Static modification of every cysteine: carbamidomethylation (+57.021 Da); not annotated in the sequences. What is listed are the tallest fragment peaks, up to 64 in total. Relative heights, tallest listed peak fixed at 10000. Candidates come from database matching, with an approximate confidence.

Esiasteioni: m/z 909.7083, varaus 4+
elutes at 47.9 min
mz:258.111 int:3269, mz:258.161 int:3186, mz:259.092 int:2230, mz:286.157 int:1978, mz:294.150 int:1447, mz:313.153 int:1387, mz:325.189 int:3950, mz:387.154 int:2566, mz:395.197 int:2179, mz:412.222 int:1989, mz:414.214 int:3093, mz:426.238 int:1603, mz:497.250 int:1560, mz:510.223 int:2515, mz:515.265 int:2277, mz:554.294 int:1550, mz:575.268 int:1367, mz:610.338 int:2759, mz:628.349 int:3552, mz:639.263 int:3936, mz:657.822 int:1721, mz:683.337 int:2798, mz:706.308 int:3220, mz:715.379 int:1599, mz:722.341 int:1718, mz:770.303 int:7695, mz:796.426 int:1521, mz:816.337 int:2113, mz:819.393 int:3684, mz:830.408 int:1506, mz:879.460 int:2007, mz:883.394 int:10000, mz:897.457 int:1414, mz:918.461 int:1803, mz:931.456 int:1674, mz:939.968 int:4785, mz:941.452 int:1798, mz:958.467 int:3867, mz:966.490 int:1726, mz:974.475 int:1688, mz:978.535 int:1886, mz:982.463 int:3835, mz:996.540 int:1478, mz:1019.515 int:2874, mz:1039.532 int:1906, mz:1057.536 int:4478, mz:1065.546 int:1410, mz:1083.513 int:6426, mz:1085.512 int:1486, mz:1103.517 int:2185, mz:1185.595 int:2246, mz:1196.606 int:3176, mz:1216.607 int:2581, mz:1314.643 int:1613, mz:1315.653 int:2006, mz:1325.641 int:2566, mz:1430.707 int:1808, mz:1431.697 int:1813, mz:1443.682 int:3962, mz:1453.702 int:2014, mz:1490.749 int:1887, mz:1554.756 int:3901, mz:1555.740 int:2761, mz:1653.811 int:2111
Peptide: WVQTLSDQVQEELLSPQVTQELTVLMEDTM[+15.9949]K with an M+1 precursor
How sure: almost certain
Modifications: oxidation on M30
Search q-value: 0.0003
Protein: Apolipoprotein E (APOE, F6VBP9)
Taxon: Equus caballus
Measured neutral mass: 3634.804 Da (M+1 peak)
Order taken from the database: W1-V2, L13-S15, P16-Q17, M30-K31
Peak identities:
y2 294.150
y3 395.197
y4 510.223
y5 639.263
y6 770.303
y7 883.394
y8 982.463
y9 1083.513
y10 1196.606
y11 1325.641
y12 1453.702
y13 1554.756
y14 1653.811
y16^2 939.968
b2 286.157
b3 414.214
b4 515.265
b5 628.349
b6 715.379
b7 830.408
b8 958.467
b9 1057.536
b10 1185.595
b11 1314.643
b12 1443.682
y5-CH4SO 575.268
y6-CH4SO 706.308
y7-CH4SO 819.393
y8-CH4SO 918.461
y9-CH4SO 1019.515
y13-CH4SO 1490.749
y16-NH3^2 931.456
y17-H2O^2 974.475
y21-H2O^2 1216.607
b4-H2O 497.250
b5-H2O 610.338
b9-H2O 1039.532
a2 258.161
internal QE 258.111
internal EE 259.092
internal SPQ 313.153
internal PQV 325.189
internal QEE 387.154
internal SPQV 412.222
internal LSPQ 426.238
internal PQVTQ 554.294
internal PQVTQE 683.337
b11+i 1315.653

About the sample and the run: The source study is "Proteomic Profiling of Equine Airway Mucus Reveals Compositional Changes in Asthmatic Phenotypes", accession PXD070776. This one is from Equus caballus. Recorded for this sample: material: airway mucus from bronchoalveolar lavage fluid; extract: Alcian Blue precipitated mucus pellet, FASP tryptic digest. Proteolytic enzyme: trypsin. The measurements used Q Exactive HF as the mass spectrometer and HCD for fragmentation.